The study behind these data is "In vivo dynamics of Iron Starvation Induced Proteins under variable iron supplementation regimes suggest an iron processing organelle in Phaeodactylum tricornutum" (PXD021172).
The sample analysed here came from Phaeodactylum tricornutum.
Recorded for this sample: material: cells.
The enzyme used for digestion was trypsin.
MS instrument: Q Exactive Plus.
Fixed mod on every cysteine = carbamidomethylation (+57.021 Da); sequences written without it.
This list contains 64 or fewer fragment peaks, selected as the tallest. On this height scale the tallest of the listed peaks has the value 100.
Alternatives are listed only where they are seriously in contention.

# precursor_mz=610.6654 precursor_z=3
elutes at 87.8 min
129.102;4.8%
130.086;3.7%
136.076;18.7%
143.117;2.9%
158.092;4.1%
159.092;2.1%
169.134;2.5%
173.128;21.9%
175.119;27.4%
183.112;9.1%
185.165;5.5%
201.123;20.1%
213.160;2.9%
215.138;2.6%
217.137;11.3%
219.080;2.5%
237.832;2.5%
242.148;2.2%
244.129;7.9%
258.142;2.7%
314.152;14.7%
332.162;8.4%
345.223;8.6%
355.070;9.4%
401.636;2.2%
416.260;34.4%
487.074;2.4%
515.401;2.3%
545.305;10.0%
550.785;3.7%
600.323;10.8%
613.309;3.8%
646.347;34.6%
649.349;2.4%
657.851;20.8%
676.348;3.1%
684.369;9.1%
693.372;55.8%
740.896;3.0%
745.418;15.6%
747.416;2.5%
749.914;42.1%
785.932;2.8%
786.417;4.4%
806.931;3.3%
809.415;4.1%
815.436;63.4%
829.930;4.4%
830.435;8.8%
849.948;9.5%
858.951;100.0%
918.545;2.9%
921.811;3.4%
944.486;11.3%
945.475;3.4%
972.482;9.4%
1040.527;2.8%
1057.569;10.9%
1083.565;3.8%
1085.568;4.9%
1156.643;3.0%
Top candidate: no peptide assigned
Measured neutral mass: 1828.974 Da